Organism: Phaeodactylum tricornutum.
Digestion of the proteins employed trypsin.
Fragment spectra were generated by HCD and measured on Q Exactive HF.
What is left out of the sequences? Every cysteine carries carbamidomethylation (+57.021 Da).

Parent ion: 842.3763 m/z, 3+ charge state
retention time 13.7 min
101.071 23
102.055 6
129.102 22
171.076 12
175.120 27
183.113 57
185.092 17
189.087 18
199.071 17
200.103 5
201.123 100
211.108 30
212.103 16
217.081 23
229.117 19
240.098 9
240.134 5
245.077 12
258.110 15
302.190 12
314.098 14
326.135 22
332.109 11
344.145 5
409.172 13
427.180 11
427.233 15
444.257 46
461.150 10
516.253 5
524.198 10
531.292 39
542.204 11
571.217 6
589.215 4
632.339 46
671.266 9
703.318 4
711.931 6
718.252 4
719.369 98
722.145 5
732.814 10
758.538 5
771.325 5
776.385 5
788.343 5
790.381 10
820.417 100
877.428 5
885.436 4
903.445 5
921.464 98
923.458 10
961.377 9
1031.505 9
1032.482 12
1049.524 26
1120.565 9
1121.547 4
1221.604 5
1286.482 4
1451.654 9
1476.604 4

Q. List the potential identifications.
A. EVDTDEQEKDDTAQTTSTSPTAR (confident)

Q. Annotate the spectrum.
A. Q immonium 101.071, a1 102.055, internal TS-H2O 171.076, y1 175.120, internal SP 185.092, internal TS 189.087, internal DT-H2O 199.071, internal AQ 200.103, a2 201.123, b2-H2O 211.108, internal DT 217.081, b2 229.117, internal EQ-H2O 240.098, internal DE 245.077, internal EQ 258.110, internal DTD-H2O 314.098, b3-H2O 326.135, internal DTD 332.109, b3 344.145, b4-H2O 427.180, y4-NH3 427.233, y4 444.257, internal DTDE 461.150, y10-H2O^2 516.253, y5 531.292, b5-H2O 542.204, y6 632.339, y7 719.369, y15^2 790.381, y8 820.417, y9-H2O 903.445, y9 921.464, y10-H2O 1031.505, y10-NH3 1032.482, y10 1049.524, y11 1120.565, y12 1221.604, b11-H2O 1286.482, y14 1451.654, b13 1476.604

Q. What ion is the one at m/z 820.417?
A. m/z 820.417 represents y8, namely the last 8 residues (TSTSPTAR), charge 1+.